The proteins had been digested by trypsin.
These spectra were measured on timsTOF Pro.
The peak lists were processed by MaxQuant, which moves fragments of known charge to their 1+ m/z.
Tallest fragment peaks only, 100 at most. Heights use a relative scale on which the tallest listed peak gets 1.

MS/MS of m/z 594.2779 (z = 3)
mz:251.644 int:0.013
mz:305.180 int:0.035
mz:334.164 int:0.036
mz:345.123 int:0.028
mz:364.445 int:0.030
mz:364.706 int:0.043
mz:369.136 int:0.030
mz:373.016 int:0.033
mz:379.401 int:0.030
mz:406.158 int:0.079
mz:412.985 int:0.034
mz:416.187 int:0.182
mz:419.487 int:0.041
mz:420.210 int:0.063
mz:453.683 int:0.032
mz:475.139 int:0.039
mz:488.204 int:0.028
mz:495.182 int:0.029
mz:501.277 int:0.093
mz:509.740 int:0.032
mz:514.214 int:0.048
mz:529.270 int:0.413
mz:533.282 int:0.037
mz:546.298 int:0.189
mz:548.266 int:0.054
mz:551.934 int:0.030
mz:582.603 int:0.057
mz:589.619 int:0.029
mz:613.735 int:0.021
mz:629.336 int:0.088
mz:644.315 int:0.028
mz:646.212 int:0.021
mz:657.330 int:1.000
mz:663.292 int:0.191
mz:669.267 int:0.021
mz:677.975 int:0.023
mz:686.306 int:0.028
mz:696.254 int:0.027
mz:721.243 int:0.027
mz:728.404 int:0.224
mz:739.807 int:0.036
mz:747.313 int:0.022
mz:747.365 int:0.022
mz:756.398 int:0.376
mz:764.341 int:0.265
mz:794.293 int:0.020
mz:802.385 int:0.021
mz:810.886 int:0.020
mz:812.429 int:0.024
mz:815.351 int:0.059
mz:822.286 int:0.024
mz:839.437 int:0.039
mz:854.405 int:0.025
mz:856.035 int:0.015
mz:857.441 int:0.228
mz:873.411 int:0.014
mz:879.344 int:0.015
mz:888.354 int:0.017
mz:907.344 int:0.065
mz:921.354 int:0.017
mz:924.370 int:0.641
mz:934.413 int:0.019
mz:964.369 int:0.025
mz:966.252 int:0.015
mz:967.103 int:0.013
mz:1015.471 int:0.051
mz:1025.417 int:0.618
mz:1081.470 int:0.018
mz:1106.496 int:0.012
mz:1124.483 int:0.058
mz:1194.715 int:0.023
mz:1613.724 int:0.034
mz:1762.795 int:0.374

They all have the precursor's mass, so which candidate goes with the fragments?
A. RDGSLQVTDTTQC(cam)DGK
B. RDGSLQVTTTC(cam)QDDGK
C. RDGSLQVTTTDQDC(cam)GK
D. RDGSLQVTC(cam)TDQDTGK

Final answer: D, RDGSLQVTC(cam)TDQDTGK.

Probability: 0.99
Peaks accounted for: y3 (305.18), b4 (416.19), y4 (420.21), y8-H2O 2+ (453.68), a5 (501.28), b5 (529.27), y5 (548.27), a6 (629.34), b6 (657.33), y6 (663.29), a7 (728.40), y7-NH3 (747.31), b7 (756.40), y7 (764.34), b8-H2O (839.44), b8 (857.44), y8-NH3 (907.34), y8 (924.37), y9 (1025.42), y10 (1124.48)